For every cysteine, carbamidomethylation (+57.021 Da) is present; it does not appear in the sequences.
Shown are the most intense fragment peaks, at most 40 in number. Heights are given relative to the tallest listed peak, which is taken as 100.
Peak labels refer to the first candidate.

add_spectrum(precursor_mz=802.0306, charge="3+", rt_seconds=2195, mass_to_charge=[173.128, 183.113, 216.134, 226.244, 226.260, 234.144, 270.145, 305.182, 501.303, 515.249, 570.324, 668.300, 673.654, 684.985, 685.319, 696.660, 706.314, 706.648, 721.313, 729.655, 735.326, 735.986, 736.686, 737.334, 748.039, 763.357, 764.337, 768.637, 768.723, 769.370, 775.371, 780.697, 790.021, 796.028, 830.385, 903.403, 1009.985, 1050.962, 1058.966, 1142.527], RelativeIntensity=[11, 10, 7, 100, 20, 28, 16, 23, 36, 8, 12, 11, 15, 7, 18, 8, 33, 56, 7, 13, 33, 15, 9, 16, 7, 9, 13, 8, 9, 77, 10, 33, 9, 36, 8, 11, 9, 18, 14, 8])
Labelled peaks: 234.14 (y2); 305.18 (y3); 501.30 (y5); 668.30 (y6); 1142.53 (y10); 1058.97 (y19^2); 706.31 (y19^3); 735.33 (y20^3); 764.34 (y21^3); 830.39 (b8); 216.13 (y2-H2O); 570.32 (y6-H3PO4); 1009.99 (y19-H3PO4^2); 183.11 (b2-H2O); 270.15 (b3-H2O); 903.40 (b17-H3PO4^2); 173.13 (a2); 769.37 (precursor-H3PO4^3); 780.70 (precursor-CH4SO^3); 796.03 (precursor-H2O^3); 706.65 (y19^3 isotope)
Ranked matches:
#1 LSSPSDKDTPSM(ox)NTMKS(ph)PVASK (0.80)
#2 LSSPSDKDTPSMNTM(ox)KS(ph)PVASK (0.10)
The doubt is over which residue is modified.

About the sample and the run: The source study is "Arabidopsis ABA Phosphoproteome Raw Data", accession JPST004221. Sample: Arabidopsis thaliana. Experimental condition: strain: Col-0; genotype: wild type; material: root; treatment: abscisic acid (ABA); dose: 50 µM; time: 0 min; extract: phosphopeptide enrichment (HAMMOC). Cleaved with trypsin. These are HCD spectra acquired on Q Exactive.